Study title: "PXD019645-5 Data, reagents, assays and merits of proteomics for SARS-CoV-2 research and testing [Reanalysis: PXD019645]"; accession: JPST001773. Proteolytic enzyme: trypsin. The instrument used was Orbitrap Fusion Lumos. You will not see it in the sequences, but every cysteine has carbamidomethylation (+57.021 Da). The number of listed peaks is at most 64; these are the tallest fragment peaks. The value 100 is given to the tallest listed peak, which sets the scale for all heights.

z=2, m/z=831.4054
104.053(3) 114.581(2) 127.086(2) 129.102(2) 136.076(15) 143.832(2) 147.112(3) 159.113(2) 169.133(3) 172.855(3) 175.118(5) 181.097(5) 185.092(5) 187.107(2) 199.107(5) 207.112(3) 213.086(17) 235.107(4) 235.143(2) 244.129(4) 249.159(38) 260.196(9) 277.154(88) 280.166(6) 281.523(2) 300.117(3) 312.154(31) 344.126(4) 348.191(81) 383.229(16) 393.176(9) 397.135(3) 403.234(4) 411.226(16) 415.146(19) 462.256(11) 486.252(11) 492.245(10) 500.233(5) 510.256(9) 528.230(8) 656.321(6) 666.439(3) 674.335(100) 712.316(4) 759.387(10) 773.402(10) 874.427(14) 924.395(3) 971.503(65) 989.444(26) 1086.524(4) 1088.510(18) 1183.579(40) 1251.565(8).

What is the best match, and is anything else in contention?
IYAMPDPTVPDSDIK
Certainty: 99%

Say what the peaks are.
104.05 [M immonium], 129.10 [y1-H2O], 136.08 [Y immonium], 147.11 [y1], 181.10 [int(PT-H2O)], 185.09 [int(PD-CO)], 199.11 [int(PT)], 207.11 [int(YA-CO)], 213.09 [int(PD)], 235.11 [int(YA)], 249.16 [a2], 260.20 [y2], 277.15 [b2], 300.12 [int(PDS)], 312.15 [int(VPD)], 344.13 [int(MPD)], 348.19 [b3], 415.15 [int(PDSD)], 462.26 [y4], 486.25 [y9(2+)], 510.26 [int(PDPTV)], 528.23 [int(PDSDI)], 656.32 [y6-H2O], 674.34 [y6], 773.40 [y7], 971.50 [y9], 1086.52 [y10], 1183.58 [y11]

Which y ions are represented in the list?
y1, y2, y4, y6, y7, y9, y10 and y11.

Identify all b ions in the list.
b2 and b3.